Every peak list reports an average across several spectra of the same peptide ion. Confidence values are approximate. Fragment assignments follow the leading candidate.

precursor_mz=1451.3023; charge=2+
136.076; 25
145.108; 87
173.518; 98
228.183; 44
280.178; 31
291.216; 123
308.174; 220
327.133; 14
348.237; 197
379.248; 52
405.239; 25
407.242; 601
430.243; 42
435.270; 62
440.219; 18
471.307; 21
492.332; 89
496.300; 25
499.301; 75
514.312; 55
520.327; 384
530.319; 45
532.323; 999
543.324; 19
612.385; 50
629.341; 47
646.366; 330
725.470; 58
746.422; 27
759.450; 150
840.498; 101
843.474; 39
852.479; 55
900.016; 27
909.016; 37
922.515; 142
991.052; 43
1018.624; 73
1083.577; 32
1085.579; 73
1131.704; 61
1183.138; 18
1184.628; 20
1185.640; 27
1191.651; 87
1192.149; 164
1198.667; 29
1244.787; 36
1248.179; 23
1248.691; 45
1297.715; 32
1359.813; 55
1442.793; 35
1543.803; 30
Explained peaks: 291.216 (y1) | 348.237 (y2) | 435.270 (y3) | 532.323 (y4) | 646.366 (y5) | 759.450 (y6) | 922.515 (y7) | 1085.579 (y8) | 1198.667 (y9) | 1191.651 (y18^2) | 1248.179 (y19^2) | 1297.715 (y20^2) | 308.174 (b1) | 407.242 (b2) | 520.327 (b3) | 746.422 (b5) | 1018.624 (b6) | 1131.704 (b7) | 1244.787 (b8) | 1359.813 (b9) | 852.479 (b12^2) | 909.016 (b13^2) | 1185.640 (b17^2) | 514.312 (y4-18) | 629.341 (y5-17) | 1183.138 (y18-17^2) | 843.474 (b12-18^2) | 900.016 (b13-18^2) | 280.178 (a1) | 379.248 (a2) | 492.332 (a3) | 1442.793 (p-17^2) | 327.133 (int YY) | 440.219 (int LYY) | 499.301 (int PEK[+144.1021]) | 612.385 (int IPEK[+144.1021]) | 725.470 (int PEK[+144.1021]LL) | 840.498 (int PEK[+144.1021]LLD) | 136.076 (imm. Y) | 145.108 (tag ion) | 1192.149 (y18^2 M+1) | 1248.691 (y19^2 M+1)
Best match: [+144.1021]-YVIPEK[+144.1021]LLDNETLYYLNPSGK[+144.1021] - 0.99
Formula: C127[13C]9H213N28[15N]3O38 | Theoretical neutral mass: 2900.5901 Da | Stretches of unproven order: P4-E5, N10-T12

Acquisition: The sample comes from Plasmodium falciparum. For these spectra the fragmentation method was HCD.